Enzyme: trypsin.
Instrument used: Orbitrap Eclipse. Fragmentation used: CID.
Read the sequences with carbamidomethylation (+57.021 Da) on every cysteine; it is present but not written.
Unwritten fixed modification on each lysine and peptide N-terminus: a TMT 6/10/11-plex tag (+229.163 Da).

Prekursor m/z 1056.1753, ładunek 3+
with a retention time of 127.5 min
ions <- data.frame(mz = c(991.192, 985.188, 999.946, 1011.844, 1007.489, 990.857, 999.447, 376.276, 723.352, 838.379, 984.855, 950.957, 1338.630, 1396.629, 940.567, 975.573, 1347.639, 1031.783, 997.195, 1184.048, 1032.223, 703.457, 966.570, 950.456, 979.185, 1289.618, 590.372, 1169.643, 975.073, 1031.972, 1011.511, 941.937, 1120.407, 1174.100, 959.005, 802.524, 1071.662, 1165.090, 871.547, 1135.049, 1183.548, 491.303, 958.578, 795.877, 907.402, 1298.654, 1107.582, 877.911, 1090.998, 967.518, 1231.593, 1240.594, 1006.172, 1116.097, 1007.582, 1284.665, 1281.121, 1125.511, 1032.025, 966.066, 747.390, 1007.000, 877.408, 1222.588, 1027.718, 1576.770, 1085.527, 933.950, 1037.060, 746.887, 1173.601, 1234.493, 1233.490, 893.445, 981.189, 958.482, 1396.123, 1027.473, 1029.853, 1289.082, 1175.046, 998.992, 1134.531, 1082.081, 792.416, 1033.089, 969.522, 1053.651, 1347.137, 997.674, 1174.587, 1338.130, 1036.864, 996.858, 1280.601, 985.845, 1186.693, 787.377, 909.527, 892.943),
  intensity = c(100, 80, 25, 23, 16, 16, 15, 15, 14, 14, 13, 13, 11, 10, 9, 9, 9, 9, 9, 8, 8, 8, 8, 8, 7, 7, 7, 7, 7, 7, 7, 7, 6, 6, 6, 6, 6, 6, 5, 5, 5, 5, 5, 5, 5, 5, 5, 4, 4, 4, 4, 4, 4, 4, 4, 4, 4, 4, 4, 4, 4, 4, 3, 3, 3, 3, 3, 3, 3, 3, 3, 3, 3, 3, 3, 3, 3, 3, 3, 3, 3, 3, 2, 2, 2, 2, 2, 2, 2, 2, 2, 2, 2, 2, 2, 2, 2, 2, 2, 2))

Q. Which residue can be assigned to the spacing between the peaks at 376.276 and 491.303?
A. The separation is 115.027, consistent with aspartate (D) at residue mass 115.027.

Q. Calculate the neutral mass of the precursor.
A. 3165.504 Da [(m/z − 1.00728) × 3].

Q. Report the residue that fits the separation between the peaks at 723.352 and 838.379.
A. Observed 115.027, residue mass 115.027, matched to aspartate (D).

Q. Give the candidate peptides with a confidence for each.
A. YNTDDS(+79.97)DIKYEDISS(+79.97)VIVDK, 0.95

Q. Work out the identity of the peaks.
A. 376.276 [y1]; 491.303 [y2]; 590.372 [y3]; 703.457 [y4]; 723.352 [b4]; 746.887 [b9-98(2+)]; 747.390 [b9-98(2+) M+1]; 795.877 [b9(2+)]; 802.524 [y5]; 838.379 [b5]; 871.547 [y6-98]; 877.408 [b10(2+)]; 877.911 [b10(2+) M+1]; 892.943 [b11-98(2+)]; 893.445 [b11-98(2+) M+1]; 907.402 [b6-98]; 941.937 [b11(2+)]; 950.456 [b12-98(2+)]; 950.957 [b12-98(2+) M+1]; 958.578 [y7-98]; 959.005 [y12-17(2+)]; 967.518 [y12(2+)]; 969.522 [y6]; 975.073 [y13-98(2+)]; 975.573 [y13-98(2+) M+1]; 999.447 [b12(2+)]; 999.946 [b12(2+) M+1]; 1007.000 [b13-98(2+)]; 1071.662 [y8-98]; 1090.998 [b14-17(2+)]; 1120.407 [b7]; 1169.643 [y8]; 1173.601 [y16-98(2+)]; 1174.100 [y16-98(2+) M+1]; 1183.548 [b16-98(2+)]; 1184.048 [b16-98(2+) M+1]; 1186.693 [y9-98]; 1222.588 [y16(2+)]; 1233.490 [b8]; 1234.493 [b8 M+1]; 1284.665 [y9]; 1289.082 [b17(2+)]; 1289.618 [b18-98(2+)]; 1347.137 [b19-98(2+)]; 1396.123 [b19(2+)]; 1576.770 [y11]